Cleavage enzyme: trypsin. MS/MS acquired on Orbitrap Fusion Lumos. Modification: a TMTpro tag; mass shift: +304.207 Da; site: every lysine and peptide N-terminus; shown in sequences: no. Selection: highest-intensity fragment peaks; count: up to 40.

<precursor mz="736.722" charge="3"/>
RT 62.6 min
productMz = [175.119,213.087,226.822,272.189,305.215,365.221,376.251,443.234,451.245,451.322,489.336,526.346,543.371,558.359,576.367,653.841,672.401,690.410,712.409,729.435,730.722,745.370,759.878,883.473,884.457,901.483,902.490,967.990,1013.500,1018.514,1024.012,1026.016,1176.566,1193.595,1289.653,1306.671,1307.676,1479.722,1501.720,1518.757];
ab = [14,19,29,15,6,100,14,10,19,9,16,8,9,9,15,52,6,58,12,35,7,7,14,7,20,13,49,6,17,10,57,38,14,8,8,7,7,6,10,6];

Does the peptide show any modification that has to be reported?
No reportable modification.

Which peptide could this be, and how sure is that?
ALSNPDLYEGDGELRVR (high, 99%)

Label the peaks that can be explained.
175.119 -> y1, 213.087 -> int(PD), 272.189 -> y4^2, 305.215 -> intact tag, 365.221 -> y6^2, 376.251 -> b1, 451.245 -> y8^2, 489.336 -> b2, 526.346 -> y4-NH3, 543.371 -> y4, 558.359 -> b3-H2O, 576.367 -> b3, 653.841 -> y11^2, 672.401 -> b4-H2O, 690.410 -> b4, 712.409 -> y6-NH3, 729.435 -> y6, 730.722 -> parent-H2O^3, 759.878 -> y13^2, 883.473 -> y8-H2O, 884.457 -> y8-NH3, 901.483 -> y8, 902.490 -> b6, 967.990 -> b15^2, 1013.500 -> y9-NH3, 1176.566 -> y10-NH3, 1193.595 -> y10, 1306.671 -> y11, 1307.676 -> b9, 1479.722 -> b11, 1501.720 -> y13-NH3, 1518.757 -> y13